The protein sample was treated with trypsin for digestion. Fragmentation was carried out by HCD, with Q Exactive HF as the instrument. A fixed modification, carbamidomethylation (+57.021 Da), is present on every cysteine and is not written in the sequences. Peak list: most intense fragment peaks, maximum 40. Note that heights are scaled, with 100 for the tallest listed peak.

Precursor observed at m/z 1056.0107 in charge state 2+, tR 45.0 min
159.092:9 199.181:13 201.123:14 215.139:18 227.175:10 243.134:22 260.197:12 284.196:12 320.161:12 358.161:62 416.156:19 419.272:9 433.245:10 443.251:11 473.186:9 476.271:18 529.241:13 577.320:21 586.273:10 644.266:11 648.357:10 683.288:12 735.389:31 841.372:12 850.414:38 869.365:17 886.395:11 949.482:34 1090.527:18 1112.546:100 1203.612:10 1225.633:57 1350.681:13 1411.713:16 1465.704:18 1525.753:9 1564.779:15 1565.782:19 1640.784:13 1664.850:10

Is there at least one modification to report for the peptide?
No modification to report.

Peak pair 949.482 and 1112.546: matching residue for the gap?
The gap amounts to 163.064; the matching residue is tyrosine (Y) at residue mass 163.063.

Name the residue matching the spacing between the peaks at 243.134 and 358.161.
Difference 115.027, in line with aspartate (D) (residue mass 115.027).

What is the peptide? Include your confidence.
1) LEDIDNWIYVDSATSEIK: 0.99

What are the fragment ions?
y10 1112.546, b3 358.161, y11 1225.633, y8 850.414, y9 949.482, y7 735.389, b2 243.134, y5 577.320, int DNW 416.156, y4 476.271, a2 215.139, b7-NH3 869.365, y12 1411.713, y14 1640.784, int IDNW 529.241, b6-NH3 683.288, y2 260.197, b7 886.395, b5 586.273, y6 648.357, int EDID 473.186, Imm-W 159.092, y13 1525.753
Another precursor seems to contribute: IIGYVVDFLTEENKWQR [z=2] - b2 227.175, b3 284.196, y8 1090.527, y9 1203.612, y10 1350.681, y11 1465.704, y12 1564.779